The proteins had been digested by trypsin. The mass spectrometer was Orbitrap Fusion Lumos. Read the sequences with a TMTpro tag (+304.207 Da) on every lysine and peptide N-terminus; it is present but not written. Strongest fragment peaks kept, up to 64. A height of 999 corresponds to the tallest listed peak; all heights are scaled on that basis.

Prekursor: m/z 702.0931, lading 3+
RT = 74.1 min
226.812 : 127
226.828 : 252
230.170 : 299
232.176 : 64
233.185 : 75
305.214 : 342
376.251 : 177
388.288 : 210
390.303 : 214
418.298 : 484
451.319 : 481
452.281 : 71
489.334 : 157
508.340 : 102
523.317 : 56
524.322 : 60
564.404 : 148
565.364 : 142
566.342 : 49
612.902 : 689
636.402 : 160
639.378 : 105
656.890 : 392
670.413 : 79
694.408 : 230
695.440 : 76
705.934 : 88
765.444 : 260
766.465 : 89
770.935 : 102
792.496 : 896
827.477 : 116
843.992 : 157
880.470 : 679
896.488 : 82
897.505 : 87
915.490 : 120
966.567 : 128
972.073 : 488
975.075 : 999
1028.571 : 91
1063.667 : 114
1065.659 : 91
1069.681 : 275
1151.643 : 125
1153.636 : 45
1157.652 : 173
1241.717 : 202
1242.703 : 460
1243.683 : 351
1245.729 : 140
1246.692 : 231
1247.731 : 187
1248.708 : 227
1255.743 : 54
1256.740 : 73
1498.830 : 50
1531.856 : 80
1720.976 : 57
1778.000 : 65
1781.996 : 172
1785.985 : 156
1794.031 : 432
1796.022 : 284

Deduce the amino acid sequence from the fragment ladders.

The precursor appears at m/z 702.0931 with charge 3+; its neutral mass is 2103.257 Da.

y series | from C-terminus | start H2O + H+ (19.018):
y1 451.319: +432.301 = K(+304.21)
y2 564.404: +113.085 = L/I
y3 695.440: +131.036 = M
y4 792.496: +97.056 = P
Delta (MH+ - last y): 1311.77 = an unassigned stretch

In the b series, reading runs from the N-terminus and begins at a proton (1.007):
b1 418.298: +417.291 = L/I with the terminal +304.21
b2 565.364: +147.066 = F
b3 694.408: +129.044 = E
b4 765.444: +71.036 = A
b5 880.470: +115.026 = tentatively D

Across the two ladders, b 880.470 to the complement of y 792.496: 432.31 = K(+304.21)

Result: LFEA{115.026}KPMLK, incomplete where a mass is shown. L = Leu or Ile.

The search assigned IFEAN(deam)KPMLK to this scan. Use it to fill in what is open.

Gap 115.026 -> N(deam) (115.027)
The peptide's calculated mass is 2103.258 Da.

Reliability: very high, 99%
Fragment assignments: 451.319 y1; 564.404 y2; 695.440 y3; 792.496 y4; 612.902 y5^2+; 670.413 y6^2+; 705.934 y7^2+; 843.992 y9^2+; 418.298 b1; 565.364 b2; 694.408 b3; 765.444 b4; 880.470 b5; 656.890 b6^2+; 770.935 b8^2+; 827.477 b9^2+; 390.303 a1; 305.214 whole tag